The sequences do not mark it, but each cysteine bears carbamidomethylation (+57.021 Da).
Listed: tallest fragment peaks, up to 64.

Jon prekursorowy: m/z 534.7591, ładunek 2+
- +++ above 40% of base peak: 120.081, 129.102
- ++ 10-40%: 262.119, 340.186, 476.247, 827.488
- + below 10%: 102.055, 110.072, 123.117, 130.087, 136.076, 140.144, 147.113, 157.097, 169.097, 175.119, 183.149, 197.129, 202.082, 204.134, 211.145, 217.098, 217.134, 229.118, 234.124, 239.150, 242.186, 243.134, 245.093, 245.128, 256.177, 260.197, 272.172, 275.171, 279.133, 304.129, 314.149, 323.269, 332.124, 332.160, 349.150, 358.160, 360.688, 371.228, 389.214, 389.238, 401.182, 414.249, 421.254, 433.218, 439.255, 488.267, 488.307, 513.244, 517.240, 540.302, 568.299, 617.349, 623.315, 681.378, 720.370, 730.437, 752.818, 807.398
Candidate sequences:
- FNSPFSNAGK (confidence 0.99)
Chemical formula: C48H69N13O15
Precursor error: +0.0 ppm
Cleavages seen: 8 of 9
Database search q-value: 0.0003
Protein: Calreticulin (BOX15_Mlig004264g3, A0A267FN87)
Position in protein: 79-88
What each peak is: Imm-F = 120.081, y1-H2O+ = 129.102, y1-NH3+ = 130.087, y1+ = 147.113, y2+ = 204.134, a2+ = 234.124, b2-NH3+ = 245.093, b2+ = 262.119, y3+ = 275.171, internal SPF-H2O = 314.149, b3-NH3+ = 332.124, internal SPF = 332.160, b3+ = 349.150, y7++ = 360.688, y4+ = 389.214, y5+ = 476.247, internal PFSNA = 517.240, y6+ = 623.315, y7+ = 720.370, y8+ = 807.398

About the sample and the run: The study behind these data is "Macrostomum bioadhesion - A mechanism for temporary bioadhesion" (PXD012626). Sample source (organism): Macrostomum lignano. The proteins were cleaved with trypsin. MS instrument: Q Exactive | fragmentation: HCD.